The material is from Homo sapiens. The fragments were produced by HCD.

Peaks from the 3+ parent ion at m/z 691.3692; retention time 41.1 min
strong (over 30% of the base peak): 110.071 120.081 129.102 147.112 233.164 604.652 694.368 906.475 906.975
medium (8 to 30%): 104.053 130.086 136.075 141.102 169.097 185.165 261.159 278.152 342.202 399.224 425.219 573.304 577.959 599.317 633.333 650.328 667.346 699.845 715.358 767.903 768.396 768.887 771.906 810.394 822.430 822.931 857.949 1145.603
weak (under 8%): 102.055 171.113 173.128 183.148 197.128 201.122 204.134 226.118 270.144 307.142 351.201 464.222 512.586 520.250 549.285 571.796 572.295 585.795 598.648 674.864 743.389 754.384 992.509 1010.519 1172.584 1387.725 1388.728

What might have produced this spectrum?
#1 FIPATGHSLRPLDIEFMK 99%

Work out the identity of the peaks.
immonium E 102.055; immonium M 104.053; immonium H 110.071; immonium F 120.081; y1-H2O 129.102; y1-NH3 130.086; int(PA-CO) 141.102; y1 147.112; int(PA) 169.097; int(SL-CO) 173.128; int(SL) 201.122; a2 233.164; b2 261.159; int(PAT) 270.144; y2 278.152; int(LDI) 342.202; y3 425.219; int(PATGH) 464.222; y16^3 604.652; y5 667.346; y11^2 674.864; y12^2 743.389; y13^2 771.906; y14^2 822.430; y14^2 M+1 822.931; y15^2 857.949; y16^2 906.475; y16^2 M+1 906.975; y8 992.509; b13-NH3 1388.728